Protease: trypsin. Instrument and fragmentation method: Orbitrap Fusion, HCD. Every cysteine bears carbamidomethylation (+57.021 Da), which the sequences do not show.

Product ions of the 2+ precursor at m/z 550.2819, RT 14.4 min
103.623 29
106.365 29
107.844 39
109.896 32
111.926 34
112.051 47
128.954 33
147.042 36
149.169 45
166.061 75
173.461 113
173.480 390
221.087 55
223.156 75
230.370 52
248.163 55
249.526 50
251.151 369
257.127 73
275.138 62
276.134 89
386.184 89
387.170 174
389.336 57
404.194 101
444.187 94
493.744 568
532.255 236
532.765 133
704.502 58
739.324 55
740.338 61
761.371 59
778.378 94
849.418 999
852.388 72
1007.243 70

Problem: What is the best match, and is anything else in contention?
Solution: LHAQCEITK
P(correct): 98%
Lower-ranked matches: none

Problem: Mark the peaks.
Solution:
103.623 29 ?
106.365 29 ?
107.844 39 ?
109.896 32 ?
111.926 34 ?
112.051 47 ?
128.954 33 ?
147.042 36 ?
149.169 45 ?
166.061 75 ?
173.461 113 ?
173.480 390 ?
221.087 55 ?
223.156 75 a2
230.370 52 ?
248.163 55 y2
249.526 50 ?
251.151 369 b2
257.127 73 ?
275.138 62 ?
276.134 89 ?
386.184 89 ?
387.170 174 ?
389.336 57 ?
404.194 101 ?
444.187 94 ?
493.744 568 y8²⁺
532.255 236 ?
532.765 133 ?
704.502 58 ?
739.324 55 b6
740.338 61 ?
761.371 59 ?
778.378 94 y6
849.418 999 y7
852.388 72 ?
1007.243 70 ?

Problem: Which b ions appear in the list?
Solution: b2 and b6.